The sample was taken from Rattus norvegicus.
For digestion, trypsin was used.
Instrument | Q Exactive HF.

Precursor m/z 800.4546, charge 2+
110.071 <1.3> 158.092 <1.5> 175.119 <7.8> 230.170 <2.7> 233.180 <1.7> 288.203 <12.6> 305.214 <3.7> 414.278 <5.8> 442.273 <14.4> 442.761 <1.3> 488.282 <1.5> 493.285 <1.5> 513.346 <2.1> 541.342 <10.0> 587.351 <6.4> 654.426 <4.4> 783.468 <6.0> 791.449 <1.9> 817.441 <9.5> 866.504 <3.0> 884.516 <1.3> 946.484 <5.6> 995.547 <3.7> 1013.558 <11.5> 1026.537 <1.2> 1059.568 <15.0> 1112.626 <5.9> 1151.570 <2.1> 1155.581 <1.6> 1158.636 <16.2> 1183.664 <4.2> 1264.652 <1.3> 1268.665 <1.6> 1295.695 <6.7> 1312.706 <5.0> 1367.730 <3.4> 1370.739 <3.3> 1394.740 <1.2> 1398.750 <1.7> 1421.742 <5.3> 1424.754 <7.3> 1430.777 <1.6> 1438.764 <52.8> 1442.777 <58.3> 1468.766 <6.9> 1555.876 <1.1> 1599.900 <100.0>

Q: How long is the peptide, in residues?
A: 11 residues in total.

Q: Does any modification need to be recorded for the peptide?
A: Yes, this peptide has a TMTpro tag on the N-terminus.

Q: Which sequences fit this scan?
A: [TMTpro]-HVLETEVAELR (almost certain)

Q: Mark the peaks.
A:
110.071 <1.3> [immonium H] 158.092 <1.5> [y1-NH3] 175.119 <7.8> [y1] 230.170 <2.7> [?] 233.180 <1.7> [?] 288.203 <12.6> [y2] 305.214 <3.7> [whole tag] 414.278 <5.8> [a1] 442.273 <14.4> [b1] 442.761 <1.3> [b5^2] 488.282 <1.5> [y4] 493.285 <1.5> [?] 513.346 <2.1> [a2] 541.342 <10.0> [b2] 587.351 <6.4> [y5] 654.426 <4.4> [b3] 783.468 <6.0> [b4] 791.449 <1.9> [parent-H2O^2] 817.441 <9.5> [y7] 866.504 <3.0> [b5-H2O] 884.516 <1.3> [b5] 946.484 <5.6> [y8] 995.547 <3.7> [b6-H2O] 1013.558 <11.5> [b6] 1026.537 <1.2> [?] 1059.568 <15.0> [y9] 1112.626 <5.9> [b7] 1151.570 <2.1> [?] 1155.581 <1.6> [?] 1158.636 <16.2> [y10] 1183.664 <4.2> [b8] 1264.652 <1.3> [?] 1268.665 <1.6> [?] 1295.695 <6.7> [?] 1312.706 <5.0> [b9] 1367.730 <3.4> [?] 1370.739 <3.3> [?] 1394.740 <1.2> [?] 1398.750 <1.7> [?] 1421.742 <5.3> [?] 1424.754 <7.3> [?] 1430.777 <1.6> [?] 1438.764 <52.8> [?] 1442.777 <58.3> [?] 1468.766 <6.9> [?] 1555.876 <1.1> [?] 1599.900 <100.0> [parent]

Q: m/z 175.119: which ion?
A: The peak at m/z 175.119 is y1: the last residue (R), charge 1+.

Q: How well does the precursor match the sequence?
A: The calculated m/z comes out at 800.4549, for an error of -0.4 ppm.